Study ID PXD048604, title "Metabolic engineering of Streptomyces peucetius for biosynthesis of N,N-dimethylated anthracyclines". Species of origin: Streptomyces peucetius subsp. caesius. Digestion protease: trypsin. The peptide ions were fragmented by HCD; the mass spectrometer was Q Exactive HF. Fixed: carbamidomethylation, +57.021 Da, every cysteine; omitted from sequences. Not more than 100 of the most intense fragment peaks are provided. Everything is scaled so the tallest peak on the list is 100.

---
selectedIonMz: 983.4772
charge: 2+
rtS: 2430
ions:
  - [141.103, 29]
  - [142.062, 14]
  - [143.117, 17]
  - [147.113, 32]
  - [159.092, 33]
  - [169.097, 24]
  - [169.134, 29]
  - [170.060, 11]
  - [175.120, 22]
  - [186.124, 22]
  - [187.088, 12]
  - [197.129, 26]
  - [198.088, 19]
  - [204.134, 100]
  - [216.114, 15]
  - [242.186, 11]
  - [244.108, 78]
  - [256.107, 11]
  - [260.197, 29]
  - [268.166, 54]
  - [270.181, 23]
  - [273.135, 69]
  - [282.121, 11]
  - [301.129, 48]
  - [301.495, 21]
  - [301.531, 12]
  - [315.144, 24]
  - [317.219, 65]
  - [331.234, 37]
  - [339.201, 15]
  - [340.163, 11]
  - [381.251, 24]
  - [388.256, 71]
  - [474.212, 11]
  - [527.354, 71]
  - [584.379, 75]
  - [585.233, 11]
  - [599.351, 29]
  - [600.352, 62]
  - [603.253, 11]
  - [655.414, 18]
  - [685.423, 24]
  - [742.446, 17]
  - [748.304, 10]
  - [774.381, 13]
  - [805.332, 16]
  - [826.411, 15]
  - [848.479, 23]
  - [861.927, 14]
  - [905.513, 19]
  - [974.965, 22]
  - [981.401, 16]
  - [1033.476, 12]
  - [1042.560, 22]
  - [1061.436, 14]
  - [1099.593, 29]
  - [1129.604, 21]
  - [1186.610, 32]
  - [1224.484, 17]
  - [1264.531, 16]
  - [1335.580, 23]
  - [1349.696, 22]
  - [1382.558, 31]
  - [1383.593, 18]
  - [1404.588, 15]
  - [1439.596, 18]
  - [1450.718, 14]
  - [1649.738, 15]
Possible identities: none found
Observed mass: 1964.940 Da